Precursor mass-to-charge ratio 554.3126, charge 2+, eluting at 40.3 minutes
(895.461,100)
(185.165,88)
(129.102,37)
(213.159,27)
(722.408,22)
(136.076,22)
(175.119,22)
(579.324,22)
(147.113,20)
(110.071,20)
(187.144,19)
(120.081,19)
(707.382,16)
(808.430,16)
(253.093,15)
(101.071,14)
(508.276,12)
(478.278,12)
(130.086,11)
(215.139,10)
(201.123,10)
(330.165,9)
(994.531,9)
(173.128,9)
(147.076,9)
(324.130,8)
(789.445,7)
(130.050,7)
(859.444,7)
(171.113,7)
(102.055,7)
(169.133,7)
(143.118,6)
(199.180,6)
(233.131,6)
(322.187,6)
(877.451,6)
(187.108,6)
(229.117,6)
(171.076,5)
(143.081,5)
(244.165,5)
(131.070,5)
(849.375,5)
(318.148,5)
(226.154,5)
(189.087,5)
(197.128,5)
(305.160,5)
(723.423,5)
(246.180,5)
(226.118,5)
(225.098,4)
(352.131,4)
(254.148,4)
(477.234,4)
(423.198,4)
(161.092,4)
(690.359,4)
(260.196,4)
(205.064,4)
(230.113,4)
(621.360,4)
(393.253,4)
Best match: LVSTQTGVFR (99%)
Modifications: none | Molecular formula: C49H82N14O15 | Intensity explained: 50% | Cleavages seen: 8 of 9 | Taxon: Drosophila melanogaster | Neutral mass: 1106.611 Da
Fragment matches:
| m/z | ion |
|---|---|
| 175.119 | y1 |
| 322.187 | y2 |
| 478.278 | y4 |
| 579.324 | y5 |
| 707.382 | y6 |
| 808.430 | y7 |
| 895.461 | y8 |
| 994.531 | y9 |
| 213.159 | b2 |
| 305.160 | y2-NH3 |
| 690.359 | y6-NH3 |
| 877.451 | y8-H2O |
| 185.165 | a2 |
| 161.092 | ST-CO internal |
| 171.076 | ST-H2O internal |
| 187.108 | VS internal |
| 189.087 | ST internal |
| 230.113 | TQ internal |
| 101.071 | imm(Q) |
| 120.081 | imm(F) |

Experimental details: The sample derives from Drosophila melanogaster. enzyme=trypsin. Acquired on Q Exactive with HCD.